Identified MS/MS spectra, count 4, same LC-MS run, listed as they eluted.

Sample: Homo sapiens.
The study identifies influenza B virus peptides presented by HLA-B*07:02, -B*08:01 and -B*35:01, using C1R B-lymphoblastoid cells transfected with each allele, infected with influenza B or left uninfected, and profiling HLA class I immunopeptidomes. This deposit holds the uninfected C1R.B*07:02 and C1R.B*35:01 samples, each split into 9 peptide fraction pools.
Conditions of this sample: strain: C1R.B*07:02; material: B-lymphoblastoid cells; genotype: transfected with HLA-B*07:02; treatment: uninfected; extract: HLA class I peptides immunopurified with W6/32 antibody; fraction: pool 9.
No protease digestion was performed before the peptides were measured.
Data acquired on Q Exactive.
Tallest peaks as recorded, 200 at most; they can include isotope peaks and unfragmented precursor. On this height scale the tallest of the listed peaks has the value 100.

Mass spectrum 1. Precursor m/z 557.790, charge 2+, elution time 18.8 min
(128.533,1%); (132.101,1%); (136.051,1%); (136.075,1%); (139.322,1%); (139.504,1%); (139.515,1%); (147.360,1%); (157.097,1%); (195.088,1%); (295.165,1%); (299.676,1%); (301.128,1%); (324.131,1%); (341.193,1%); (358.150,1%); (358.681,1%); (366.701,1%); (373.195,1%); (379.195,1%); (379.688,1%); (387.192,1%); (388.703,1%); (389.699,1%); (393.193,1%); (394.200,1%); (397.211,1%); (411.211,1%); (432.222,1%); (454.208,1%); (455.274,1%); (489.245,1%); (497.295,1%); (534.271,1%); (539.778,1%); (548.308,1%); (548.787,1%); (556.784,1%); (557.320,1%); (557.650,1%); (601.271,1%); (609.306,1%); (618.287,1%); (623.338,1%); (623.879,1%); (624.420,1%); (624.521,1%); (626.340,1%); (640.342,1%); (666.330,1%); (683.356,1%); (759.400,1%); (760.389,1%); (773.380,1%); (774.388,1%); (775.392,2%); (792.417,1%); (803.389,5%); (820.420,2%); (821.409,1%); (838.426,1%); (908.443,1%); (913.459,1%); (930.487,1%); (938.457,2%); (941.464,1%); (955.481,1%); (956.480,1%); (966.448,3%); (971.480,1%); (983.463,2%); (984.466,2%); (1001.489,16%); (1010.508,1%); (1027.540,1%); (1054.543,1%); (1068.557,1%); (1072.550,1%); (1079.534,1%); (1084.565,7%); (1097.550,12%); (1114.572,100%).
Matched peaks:
132.101 y1 +I
295.165 y2 +Y
432.222 y3 +H
489.245 y4 +G
618.287 y5 +E
774.388 y6 +R
930.487 y7 +R
1027.540 y8 +P
341.193 b3 +SPR
497.295 b4 +R
626.340 b5 +E
683.356 b6 +G
820.420 b7 +H
983.463 b8 +Y
913.459 y7-NH3
1010.508 y8-NH3
609.306 b5-NH3
666.330 b6-NH3
803.389 b7-NH3
966.448 b8-NH3
157.097 a2
792.417 a7
955.481 a8
548.787 prec-H2O++
1114.572 prec
136.075 immonium Y
956.480 a8 13C
984.466 b8 13C
Ranking: {"SPRREGHYI": "90%"}
Mods: none; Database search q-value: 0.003; Protein match: Glycoprotein endo-alpha-1,2-mannosidase-like protein (MANEAL, Q5VSG8); Location: 115-123; Neutral mass: 1113.565 Da

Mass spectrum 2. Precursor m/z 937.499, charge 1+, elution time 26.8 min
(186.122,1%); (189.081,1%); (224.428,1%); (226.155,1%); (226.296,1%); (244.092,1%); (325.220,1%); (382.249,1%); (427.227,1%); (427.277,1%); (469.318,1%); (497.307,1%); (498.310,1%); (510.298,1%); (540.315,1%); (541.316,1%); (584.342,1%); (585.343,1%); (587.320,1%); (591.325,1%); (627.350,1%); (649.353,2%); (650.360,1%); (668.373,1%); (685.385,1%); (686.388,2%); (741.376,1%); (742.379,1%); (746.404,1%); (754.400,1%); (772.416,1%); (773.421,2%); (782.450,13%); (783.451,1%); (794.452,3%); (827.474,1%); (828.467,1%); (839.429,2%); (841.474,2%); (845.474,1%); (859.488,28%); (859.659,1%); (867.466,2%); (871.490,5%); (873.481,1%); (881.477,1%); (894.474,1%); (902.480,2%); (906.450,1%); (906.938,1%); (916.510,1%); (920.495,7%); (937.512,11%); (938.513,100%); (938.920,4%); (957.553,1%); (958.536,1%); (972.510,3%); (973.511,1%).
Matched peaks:
741.376 y7
325.220 b3 +VPK
497.307 b5 +TA
584.342 b6 +S
685.385 b7 +T
772.416 b8 +S
754.400 b8-H2O
498.310 b5 13C
742.379 y7 13C
Ranking: {"VPKTASTSF": "90%"}
Mods: none; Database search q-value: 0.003; Protein match: Heparan sulfate 2-O-sulfotransferase 1 (HS2ST1, Q7LGA3); Location: 81-89; Neutral mass: 936.492 Da

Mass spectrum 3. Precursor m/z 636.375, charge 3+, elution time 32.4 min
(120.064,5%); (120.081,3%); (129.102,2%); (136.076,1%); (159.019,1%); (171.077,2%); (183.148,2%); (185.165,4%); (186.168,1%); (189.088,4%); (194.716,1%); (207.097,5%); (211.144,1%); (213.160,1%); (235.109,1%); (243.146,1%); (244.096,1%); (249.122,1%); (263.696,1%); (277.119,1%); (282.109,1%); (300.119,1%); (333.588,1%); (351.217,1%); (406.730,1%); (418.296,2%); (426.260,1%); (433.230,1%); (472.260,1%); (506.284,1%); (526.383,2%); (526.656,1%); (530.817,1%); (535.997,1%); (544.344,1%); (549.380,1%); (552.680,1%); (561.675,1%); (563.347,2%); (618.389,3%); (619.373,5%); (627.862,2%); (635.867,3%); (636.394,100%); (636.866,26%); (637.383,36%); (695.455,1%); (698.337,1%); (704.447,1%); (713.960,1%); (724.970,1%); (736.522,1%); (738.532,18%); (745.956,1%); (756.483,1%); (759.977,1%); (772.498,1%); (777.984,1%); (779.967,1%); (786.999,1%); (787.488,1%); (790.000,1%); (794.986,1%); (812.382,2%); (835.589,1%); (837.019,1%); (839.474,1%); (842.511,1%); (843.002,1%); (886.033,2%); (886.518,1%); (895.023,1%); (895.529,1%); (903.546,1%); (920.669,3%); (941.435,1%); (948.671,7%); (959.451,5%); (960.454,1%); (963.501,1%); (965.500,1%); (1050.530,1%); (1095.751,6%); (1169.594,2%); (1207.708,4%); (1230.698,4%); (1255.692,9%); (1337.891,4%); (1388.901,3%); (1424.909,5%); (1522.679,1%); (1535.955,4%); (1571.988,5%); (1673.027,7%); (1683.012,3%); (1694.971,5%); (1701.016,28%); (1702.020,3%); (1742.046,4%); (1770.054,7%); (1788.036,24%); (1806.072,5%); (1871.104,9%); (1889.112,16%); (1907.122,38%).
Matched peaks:
120.064 y1 +T
207.097 y2 +S
698.337 y6
812.382 y7 +N
959.451 y8 +F
1169.594 y10 +PL
1694.971 y14
213.160 b2 +LV
738.532 b6
835.589 b7 +P
418.296 b7++
948.671 b8 +L
1095.751 b9 +F
1337.891 b11 +NK
1424.909 b12 +S
1571.988 b13 +F
1701.016 b14 +E
1788.036 b15 +S
189.088 y2-H2O
941.435 y8-H2O
839.474 y14-NH3++
704.447 b12-NH3++
777.984 b13-NH3++
1683.012 b14-H2O
842.511 b14-NH3++
1770.054 b15-H2O
886.033 b15-NH3++
185.165 a2
1673.027 a14
1907.122 prec
183.148 internal PL-CO
211.144 internal PL
235.109 internal SF
243.146 internal NK
249.122 internal FE-CO
277.119 internal FE
472.260 internal PLFN
526.383 internal KRLK
120.081 immonium F
186.168 a2 13C
960.454 y8 13C
1702.020 b14 13C
Ranking: {"LVKRLKPLFNKSFEST": "99%"}
Mods: none; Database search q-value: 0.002; Protein match: Cation-dependent mannose-6-phosphate receptor (M6PR, P20645); Location: 48-63; Neutral mass: 1906.103 Da

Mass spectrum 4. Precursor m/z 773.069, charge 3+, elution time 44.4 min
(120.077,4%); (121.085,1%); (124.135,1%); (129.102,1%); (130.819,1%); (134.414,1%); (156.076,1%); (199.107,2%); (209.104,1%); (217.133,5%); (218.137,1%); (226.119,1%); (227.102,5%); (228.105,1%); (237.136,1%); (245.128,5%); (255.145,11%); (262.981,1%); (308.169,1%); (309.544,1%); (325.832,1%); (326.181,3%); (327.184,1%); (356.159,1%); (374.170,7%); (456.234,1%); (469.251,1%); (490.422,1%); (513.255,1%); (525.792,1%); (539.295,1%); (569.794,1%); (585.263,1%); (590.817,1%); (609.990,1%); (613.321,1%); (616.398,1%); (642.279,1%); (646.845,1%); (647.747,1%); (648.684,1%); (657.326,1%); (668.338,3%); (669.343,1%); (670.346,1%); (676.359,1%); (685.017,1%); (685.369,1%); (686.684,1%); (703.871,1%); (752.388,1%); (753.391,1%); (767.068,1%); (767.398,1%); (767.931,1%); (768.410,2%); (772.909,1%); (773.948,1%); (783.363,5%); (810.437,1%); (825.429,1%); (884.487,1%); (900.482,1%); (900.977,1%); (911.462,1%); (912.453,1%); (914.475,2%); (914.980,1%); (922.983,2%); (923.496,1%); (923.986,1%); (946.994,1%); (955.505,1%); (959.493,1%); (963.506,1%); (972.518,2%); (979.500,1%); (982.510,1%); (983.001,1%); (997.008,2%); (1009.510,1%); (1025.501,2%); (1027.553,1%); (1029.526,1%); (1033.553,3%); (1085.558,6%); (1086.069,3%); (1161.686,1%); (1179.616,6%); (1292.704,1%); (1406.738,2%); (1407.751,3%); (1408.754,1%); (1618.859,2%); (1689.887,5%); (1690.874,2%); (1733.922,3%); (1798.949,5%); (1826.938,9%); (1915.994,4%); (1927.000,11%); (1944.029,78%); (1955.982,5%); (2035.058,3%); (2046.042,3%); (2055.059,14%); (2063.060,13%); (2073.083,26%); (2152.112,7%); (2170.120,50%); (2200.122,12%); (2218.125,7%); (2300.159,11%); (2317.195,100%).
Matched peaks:
255.145 y2 +HV
326.181 y3 +A
539.295 y5 +NV
668.338 y6 +E
783.363 y7 +D
911.462 y8 +K
456.234 y8++
1025.501 y9 +N
513.255 y9++
569.794 y10++ +L
1944.029 y17
972.518 y17++
648.684 y17+++
2073.083 y18 +E
2170.120 y19 +P
1085.558 y19++
245.128 b2 +FP
374.170 b3 +E
585.263 b5 +PN
469.251 b8++ +PRV
525.792 b9++ +I
1179.616 b10 +E
1292.704 b11 +L
646.845 b11++
1406.738 b12 +N
703.871 b12++
767.931 b13++ +K
825.429 b14++ +D
2063.060 b18
2200.122 b19 +H
237.136 y2-H2O
308.169 y3-H2O
1618.859 y14-NH3
1927.000 y17-NH3
963.506 y17-H2O++
2055.059 y18-H2O
2152.112 y19-H2O
356.159 b3-H2O
1033.553 b9-NH3
2046.042 b18-NH3
217.133 a2
2035.058 a18
767.068 prec-H2O+++
2317.195 prec
199.107 internal PE-CO
209.104 internal AH
227.102 internal PE
218.137 a2 13C
228.105 internal PE 13C
327.184 y3 13C
669.343 y6 13C
670.346 y6 13C2
767.398 prec-H2O+++ 13C
1086.069 y19++ 13C
1407.751 b12 13C
1408.754 b12 13C2
Ranking: {"FPEPNPRVIELNKDENVAHV": "99%"}
Mods: none; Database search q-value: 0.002; Protein match: Integrin alpha-4 (ITGA4, P13612); Location: 943-962; Neutral mass: 2316.185 Da